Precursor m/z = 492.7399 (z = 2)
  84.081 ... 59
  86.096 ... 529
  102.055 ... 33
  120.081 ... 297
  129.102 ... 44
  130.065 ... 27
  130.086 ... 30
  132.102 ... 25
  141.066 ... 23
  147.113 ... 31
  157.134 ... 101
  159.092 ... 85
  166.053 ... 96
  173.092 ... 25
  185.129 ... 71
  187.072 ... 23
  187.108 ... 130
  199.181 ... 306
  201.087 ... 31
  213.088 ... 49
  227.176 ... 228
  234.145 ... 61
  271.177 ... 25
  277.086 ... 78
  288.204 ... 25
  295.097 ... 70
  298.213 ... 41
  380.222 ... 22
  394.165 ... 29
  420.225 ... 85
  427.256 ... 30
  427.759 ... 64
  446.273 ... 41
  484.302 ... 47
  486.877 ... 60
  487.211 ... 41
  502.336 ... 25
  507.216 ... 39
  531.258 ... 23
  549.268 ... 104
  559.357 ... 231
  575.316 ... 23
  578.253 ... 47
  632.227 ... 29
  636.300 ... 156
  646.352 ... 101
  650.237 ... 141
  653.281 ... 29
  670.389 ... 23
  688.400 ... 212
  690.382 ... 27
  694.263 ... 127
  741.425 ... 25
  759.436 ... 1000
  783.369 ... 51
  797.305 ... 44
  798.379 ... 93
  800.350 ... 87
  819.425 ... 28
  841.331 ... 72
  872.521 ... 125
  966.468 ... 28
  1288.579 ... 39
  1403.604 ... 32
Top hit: ALFSTAVEM[Oxidation] 0.99
Modified residues: oxidation on M9
Mass error: +1.9 ppm
Explained intensity: 25%
From protein: Phosphoacetylglucosamine mutase (PGM3, O95394)
Location: 377-385
Organism: Homo sapiens
Order not fixed by the main ion series: A1-L2, S4-A6
Ions assigned: 86.096 = immonium L/I; 102.055 = immonium E; 120.081 = immonium F; 157.134 = a_2; 166.053 = y_1; 185.129 = b_2; 277.086 = y_2-H2O; 295.097 = y_2; 394.165 = y_3; 653.281 = y_6; 690.382 = b_7; 800.350 = y_7; 819.425 = b_8
Apparently also in the isolation window: LLAEGTLRL (2+, m/z 493.31): 132.102 = y_1; 227.176 = b_2; 288.204 = y_2; 298.213 = b_3; 427.256 = b_4; 502.336 = y_4; 559.357 = y_5; 688.400 = y_6; 759.436 = y_7; 872.521 = y_8

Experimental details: Sample species: Homo sapiens. Conditions of this sample: run type: fraction series; strain: SK-N-MC expressing HLA-A*02:01; material: cells; health: Ewing sarcoma; treatment: untreated; extract: HLA class I peptides (bb7.2 immunoprecipitation); fraction: 6. Protease treatment was omitted before the peptides were measured. The mass spectrometer used for acquisition was Orbitrap Fusion.